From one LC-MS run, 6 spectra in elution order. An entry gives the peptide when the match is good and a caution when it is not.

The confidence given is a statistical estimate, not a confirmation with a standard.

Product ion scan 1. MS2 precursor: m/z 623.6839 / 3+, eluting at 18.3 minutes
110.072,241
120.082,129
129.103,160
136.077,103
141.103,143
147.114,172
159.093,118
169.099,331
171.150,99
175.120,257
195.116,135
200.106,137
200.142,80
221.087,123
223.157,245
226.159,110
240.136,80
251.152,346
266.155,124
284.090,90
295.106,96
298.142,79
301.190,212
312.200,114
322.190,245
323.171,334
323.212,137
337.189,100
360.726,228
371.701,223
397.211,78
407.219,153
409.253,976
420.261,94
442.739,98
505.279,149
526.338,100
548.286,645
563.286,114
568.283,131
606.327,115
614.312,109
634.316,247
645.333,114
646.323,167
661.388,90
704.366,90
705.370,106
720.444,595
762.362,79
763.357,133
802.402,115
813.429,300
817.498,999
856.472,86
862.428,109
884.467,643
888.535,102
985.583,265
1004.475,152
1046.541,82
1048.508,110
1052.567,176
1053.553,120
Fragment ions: 147.11 y1+ +K | 301.19 y3+ +PG | 526.34 y5+ +PK | 312.20 y6++ +P | 720.44 y7+ +P | 360.73 y7++ | 817.50 y8+ +P | 409.25 y8++ | 888.54 y9+ +A | 985.58 y10+ +P | 661.39 y14++ | 251.15 b2+ +HL | 548.29 b5+ +PEA | 645.33 b6+ +P | 323.17 b6++ | 371.70 b7++ +P | 813.43 b8+ +A | 407.22 b8++ | 884.47 b9+ +A | 442.74 b9++ | 1052.57 b11+ +PA | 129.10 y1-H2O+ | 223.16 a2+ | 856.47 a9+ | 141.10 internal AP-CO | 169.10 internal AP | 195.12 internal PP | 240.14 internal PAA | 298.14 internal PEA | 323.21 internal PPK | 337.19 internal APPA | 420.26 internal PPPK | 505.28 internal PPAAPA | 563.29 internal PEAPPA | 110.07 imm H
Peptide call: HLPEAPPAAPAPPPPKPGK
Probability: 99%

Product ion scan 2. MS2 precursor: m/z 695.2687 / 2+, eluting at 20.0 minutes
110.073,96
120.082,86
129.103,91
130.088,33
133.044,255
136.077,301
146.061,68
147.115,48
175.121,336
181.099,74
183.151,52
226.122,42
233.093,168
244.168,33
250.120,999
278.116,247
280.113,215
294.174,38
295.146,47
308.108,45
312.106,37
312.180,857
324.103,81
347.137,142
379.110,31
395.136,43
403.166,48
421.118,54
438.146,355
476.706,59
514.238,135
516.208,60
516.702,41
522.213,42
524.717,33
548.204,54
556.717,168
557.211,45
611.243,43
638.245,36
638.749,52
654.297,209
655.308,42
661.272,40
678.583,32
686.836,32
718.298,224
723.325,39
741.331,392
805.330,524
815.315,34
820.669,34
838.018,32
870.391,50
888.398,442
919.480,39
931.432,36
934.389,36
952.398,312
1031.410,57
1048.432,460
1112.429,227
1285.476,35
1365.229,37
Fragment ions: 175.12 y1+ +R | 312.18 y2+ +H | 514.24 y4+ +SD | 661.27 y5+ +M(+15.99) | 718.30 y6+ +G | 805.33 y7+ +S | 403.17 y7++ | 952.40 y8+ +F | 476.71 y8++ | 1112.43 y9+ +C(+57.02) | 556.72 y9++ | 638.25 y10++ +Y | 278.12 b2+ +NY | 438.15 b3+ +C(+57.02) | 654.30 y6-CH4SO+ | 741.33 y7-CH4SO+ | 888.40 y8-CH4SO+ | 934.39 y8-H2O+ | 1048.43 y9-CH4SO+ | 524.72 y9-CH4SO++ | 548.20 y9-NH3++ | 421.12 b3-NH3+ | 250.12 a2+ | 280.11 internal C(+57.02)F-CO | 308.11 internal C(+57.02)F | 324.10 internal YC(+57.02) | 110.07 imm H | 120.08 imm F | 133.04 imm C(cam) | 136.08 imm Y | 638.75 y10++ 13C
Peptide call: NYC(+57.02)FSGM(+15.99)SDHR
Probability: 99%

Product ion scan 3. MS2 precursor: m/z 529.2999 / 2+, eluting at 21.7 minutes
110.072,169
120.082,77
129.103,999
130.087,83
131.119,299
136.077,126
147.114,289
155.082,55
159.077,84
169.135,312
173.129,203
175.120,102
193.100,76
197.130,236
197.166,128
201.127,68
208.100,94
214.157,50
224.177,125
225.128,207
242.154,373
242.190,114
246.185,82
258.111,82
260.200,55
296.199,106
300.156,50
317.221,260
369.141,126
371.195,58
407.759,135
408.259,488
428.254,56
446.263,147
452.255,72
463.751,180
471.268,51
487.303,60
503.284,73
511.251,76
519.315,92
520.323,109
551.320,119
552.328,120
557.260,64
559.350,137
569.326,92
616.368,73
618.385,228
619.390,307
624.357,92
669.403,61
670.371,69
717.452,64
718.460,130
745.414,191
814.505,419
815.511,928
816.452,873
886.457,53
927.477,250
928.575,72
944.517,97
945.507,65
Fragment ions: 147.11 y1+ +K | 260.20 y2+ +L | 317.22 y3+ +G | 446.26 y4+ +E | 559.35 y5+ +I | 745.41 y6+ +E(+57.02) | 816.45 y7+ +A | 944.52 y8+ +Q | 242.15 b2+ +LQ | 129.10 y1-H2O+ | 130.09 y1-NH3+ | 242.19 y2-H2O+ | 428.25 y4-H2O+ | 927.48 y8-NH3+ | 463.75 y8-H2O++ | 225.13 b2-NH3+ | 214.16 a2+ | 300.16 internal IEG | 371.20 internal AE(+57.02)I
Peptide call: LQAE(+57.02)IEGLK
Probability: 75%

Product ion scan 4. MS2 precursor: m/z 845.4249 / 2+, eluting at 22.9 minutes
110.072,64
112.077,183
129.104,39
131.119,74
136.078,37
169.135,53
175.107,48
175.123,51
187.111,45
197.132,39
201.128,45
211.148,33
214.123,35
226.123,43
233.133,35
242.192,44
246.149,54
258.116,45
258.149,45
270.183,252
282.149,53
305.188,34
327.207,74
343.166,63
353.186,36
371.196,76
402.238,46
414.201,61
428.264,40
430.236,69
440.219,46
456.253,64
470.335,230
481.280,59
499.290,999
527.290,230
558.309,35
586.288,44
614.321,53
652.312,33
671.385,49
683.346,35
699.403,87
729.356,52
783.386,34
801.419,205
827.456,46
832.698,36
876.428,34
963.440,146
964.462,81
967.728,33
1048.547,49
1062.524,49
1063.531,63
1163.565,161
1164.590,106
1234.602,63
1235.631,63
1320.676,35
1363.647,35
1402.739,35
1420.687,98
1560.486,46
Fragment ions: 305.19 y3+ +SAK | 402.24 y4+ +P | 499.29 y5+ +P | 614.32 y6+ +D | 729.36 y7+ +D | 876.43 y8+ +F | 963.44 y9+ +S | 1062.52 y10+ +V | 1163.57 y11+ +T | 1234.60 y12+ +A | 1363.65 y13+ +E | 1420.69 y14+ +G | 270.18 b2+ +LK(+27.99) | 327.21 b3+ +G | 456.25 b4+ +E | 527.29 b5+ +A | 129.10 y1-H2O+ | 201.13 y2-NH3+ | 481.28 y5-H2O+ | 242.19 a2+ | 187.11 internal VS | 214.12 internal K(+27.99)G | 282.15 internal PPS | 343.17 internal K(+27.99)GE | 353.19 internal PPSA | 414.20 internal K(+27.99)GEA | 1063.53 y10+ 13C
Peptide call: LK(+27.99)GEATVSFDDPPSAK
Probability: 75%
Also possible: (+27.99)-LKGEATVSFDDPPSAK, probability 15%
Same sequence; the site is what is uncertain.

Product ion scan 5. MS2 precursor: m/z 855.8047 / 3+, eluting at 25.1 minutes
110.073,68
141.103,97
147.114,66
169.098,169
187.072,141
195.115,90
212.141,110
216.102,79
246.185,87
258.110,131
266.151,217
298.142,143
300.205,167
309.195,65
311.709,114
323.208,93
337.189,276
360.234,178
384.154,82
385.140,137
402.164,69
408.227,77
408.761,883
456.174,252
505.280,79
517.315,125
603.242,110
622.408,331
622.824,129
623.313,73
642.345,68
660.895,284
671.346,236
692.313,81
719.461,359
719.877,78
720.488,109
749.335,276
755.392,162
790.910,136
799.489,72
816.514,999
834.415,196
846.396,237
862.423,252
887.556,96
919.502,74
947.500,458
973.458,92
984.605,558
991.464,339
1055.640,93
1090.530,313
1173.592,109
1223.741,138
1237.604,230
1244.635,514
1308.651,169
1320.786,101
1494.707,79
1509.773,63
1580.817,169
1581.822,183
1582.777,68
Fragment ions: 147.11 y1+ +K | 834.42 b8+ | 947.50 b9+ +L | 1173.59 b11+ +PE | 1244.64 b12+ +A | 622.82 b12++ | 671.35 b13++ +P | 719.88 b14++ +P | 1509.77 b15+ +A | 755.39 b15++ | 1580.82 b16+ +A | 790.91 b16++ | 919.50 a9+ | 110.07 imm H | 1581.82 b16+ 13C
Peptide call: PGENSVLHLPEAPPAAPAPPPPKPGK
Probability: 85%

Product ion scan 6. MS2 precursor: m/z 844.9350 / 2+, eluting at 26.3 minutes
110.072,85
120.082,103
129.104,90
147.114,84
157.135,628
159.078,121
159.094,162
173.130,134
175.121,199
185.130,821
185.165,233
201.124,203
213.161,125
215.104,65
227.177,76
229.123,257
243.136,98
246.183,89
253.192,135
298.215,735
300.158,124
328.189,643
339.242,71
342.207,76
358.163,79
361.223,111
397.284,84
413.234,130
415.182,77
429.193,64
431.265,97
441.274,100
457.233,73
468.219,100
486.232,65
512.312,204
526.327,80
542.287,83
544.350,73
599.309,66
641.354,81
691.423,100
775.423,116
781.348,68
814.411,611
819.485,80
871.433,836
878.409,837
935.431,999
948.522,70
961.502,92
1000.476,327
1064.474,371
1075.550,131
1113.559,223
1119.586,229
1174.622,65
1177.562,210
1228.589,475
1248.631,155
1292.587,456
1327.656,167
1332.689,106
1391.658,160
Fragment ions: 175.12 y1+ +R | 361.22 y3+ +SV | 935.43 y8+ | 468.22 y8++ | 1064.47 y9+ +E | 1177.56 y10+ +L | 1292.59 y11+ +D | 1391.66 y12+ +V | 185.13 b2+ +AI | 298.22 b3+ +L | 397.28 b4+ +V | 512.31 b5+ +D | 871.43 y8-CH4SO+ | 1000.48 y9-CH4SO+ | 1113.56 y10-CH4SO+ | 1228.59 y11-CH4SO+ | 1327.66 y12-CH4SO+ | 157.14 a2+ | 328.19 internal LVD | 358.16 internal DLE | 441.27 internal ILVD | 457.23 internal VDLE
Peptide call: AILVDLEPGTM(+15.99)D(+57.02)SVR
Probability: 50%
Also possible: AILVDLEP(+15.99)GTMD(+57.02)SVR, probability 15%; AILVDLE(+57.02)PGTM(+15.99)DSVR, probability 5%
Same sequence; the site is what is uncertain.

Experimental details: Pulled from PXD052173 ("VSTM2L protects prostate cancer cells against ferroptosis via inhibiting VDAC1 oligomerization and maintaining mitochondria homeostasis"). Sample species: Homo sapiens. Anti-Flag immunoprecipitation with protein A/G agarose from LNCaP lysates, SDS-PAGE, Coomassie staining, excision of differential bands, in-gel digestion; LC-MS/MS on Q Exactive HF. Sample details: strain: LNCaP; material: cells; health: prostate cancer; genotype: overexpression of 3xFlag-VSTM2L; treatment: anti-Flag pull-down of VSTM2L; extract: anti-Flag immunoprecipitate, gel bands. Proteins were subjected to digestion with trypsin. MS/MS on Q Exactive HF, fragmentation by HCD.